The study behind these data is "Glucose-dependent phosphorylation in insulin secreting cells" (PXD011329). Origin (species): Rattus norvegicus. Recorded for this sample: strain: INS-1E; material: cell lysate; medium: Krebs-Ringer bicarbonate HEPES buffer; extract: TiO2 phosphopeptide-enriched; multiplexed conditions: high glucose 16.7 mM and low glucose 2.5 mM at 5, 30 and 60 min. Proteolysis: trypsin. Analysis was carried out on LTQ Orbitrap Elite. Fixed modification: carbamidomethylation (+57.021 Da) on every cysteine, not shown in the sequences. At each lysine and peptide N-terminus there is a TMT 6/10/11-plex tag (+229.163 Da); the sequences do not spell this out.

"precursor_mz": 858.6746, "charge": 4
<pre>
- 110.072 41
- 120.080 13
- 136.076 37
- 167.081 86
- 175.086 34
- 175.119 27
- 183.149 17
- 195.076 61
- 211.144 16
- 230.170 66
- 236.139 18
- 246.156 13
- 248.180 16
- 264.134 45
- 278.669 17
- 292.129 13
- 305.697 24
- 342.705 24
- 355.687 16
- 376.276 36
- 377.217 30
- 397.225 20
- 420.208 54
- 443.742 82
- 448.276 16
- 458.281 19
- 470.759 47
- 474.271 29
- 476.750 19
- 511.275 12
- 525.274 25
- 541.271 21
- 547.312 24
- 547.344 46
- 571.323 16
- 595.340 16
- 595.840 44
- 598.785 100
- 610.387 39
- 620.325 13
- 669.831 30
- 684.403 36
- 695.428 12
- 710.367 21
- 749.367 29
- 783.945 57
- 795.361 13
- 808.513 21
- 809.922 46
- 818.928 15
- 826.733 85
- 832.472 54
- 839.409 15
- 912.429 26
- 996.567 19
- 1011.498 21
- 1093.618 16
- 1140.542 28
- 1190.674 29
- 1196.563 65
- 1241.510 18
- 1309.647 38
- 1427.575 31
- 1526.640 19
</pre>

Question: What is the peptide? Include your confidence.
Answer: EVHDELEDLPS[Phospho]PPPPLS[Phospho]PPPTTSPHK 99%

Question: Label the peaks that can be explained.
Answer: 376.276 (y1); 610.387 (y3); 305.697 (y3++); 996.567 (y7); 1093.618 (y8); 547.312 (y8++); 1190.674 (y9); 595.840 (y9++); 620.325 (y15+++); 458.281 (b2); 595.340 (b3); 710.367 (b4); 355.687 (b4++); 839.409 (b5); 420.208 (b5++); 476.750 (b6++); 541.271 (b7++); 1196.563 (b8); 598.785 (b8++); 1309.647 (b9); 783.945 (y13-H3PO4++); 832.472 (y14-H3PO4++); 110.072 (immonium H); 230.170 (cleaved tag)

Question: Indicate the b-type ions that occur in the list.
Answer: b2, b3, b4, b5, b6, b7, b8 and b9.

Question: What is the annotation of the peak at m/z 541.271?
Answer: m/z 541.271, ion b7++, the first 7 residues (EVHDELE), charge 2+.

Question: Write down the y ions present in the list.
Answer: y1, y3, y7, y8, y9 and y15.